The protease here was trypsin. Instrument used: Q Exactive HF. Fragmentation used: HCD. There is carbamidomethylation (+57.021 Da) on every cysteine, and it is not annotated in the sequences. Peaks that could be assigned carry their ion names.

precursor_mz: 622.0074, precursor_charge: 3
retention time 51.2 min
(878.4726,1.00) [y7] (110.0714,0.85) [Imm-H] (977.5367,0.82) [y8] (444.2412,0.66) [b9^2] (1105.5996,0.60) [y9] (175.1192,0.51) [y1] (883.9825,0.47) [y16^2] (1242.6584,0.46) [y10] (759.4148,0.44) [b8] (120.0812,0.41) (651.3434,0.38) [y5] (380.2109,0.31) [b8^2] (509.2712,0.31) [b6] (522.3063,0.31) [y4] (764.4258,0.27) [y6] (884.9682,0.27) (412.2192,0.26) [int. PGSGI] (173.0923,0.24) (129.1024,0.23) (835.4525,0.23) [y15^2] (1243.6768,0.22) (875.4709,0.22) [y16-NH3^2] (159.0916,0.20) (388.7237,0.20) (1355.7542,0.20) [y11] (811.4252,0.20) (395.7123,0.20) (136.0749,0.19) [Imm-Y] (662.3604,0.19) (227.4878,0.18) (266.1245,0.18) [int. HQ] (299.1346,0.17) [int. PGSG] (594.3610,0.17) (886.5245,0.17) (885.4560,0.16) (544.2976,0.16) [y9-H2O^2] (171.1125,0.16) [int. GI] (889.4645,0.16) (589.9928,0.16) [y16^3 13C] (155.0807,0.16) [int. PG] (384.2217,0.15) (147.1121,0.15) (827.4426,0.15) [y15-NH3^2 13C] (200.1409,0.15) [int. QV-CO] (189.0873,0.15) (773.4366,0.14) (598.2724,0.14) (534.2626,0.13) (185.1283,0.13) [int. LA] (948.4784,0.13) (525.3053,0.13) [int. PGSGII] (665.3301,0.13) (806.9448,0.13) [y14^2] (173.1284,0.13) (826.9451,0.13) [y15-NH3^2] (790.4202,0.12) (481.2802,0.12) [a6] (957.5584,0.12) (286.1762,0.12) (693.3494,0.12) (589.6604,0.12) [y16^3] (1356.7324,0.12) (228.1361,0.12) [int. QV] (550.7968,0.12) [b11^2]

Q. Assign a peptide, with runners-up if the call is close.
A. PPGSGIIHQVNLEYLAR
Confidence: 99%